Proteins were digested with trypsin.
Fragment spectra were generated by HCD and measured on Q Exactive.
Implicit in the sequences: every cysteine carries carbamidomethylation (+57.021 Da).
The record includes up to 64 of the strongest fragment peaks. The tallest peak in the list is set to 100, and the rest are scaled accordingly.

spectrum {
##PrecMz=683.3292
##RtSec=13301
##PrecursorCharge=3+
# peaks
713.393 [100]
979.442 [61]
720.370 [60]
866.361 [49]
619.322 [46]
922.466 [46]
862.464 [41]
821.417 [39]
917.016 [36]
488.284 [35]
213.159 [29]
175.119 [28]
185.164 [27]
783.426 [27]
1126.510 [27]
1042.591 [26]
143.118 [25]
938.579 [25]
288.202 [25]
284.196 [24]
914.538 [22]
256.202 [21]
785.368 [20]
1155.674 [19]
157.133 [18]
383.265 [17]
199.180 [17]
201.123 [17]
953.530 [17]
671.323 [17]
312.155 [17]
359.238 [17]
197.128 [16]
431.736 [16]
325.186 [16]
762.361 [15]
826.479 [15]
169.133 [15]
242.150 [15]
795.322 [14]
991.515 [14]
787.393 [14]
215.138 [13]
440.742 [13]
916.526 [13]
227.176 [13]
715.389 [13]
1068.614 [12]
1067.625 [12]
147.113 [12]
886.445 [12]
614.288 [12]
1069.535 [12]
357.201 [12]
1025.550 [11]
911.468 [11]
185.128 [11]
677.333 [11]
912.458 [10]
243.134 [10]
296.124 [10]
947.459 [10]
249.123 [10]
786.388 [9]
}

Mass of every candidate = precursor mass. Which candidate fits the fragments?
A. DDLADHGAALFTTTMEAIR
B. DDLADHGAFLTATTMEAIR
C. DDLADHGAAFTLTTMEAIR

A: DDLADHGAALFTTTMEAIR.

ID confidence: 0.99
Interpreted peaks: 175.119 -> y1 +R; 288.202 -> y2 +I; 359.238 -> y3 +A; 488.284 -> y4 +E; 619.322 -> y5 +M; 720.370 -> y6 +T; 821.417 -> y7 +T; 922.466 -> y8 +T; 1069.535 -> y9 +F; 795.322 -> b8; 866.361 -> b9 +A; 979.442 -> b10 +L; 1126.510 -> b11 +F; 614.288 -> b12²⁺ +T; 677.333 -> precursor-H2O³⁺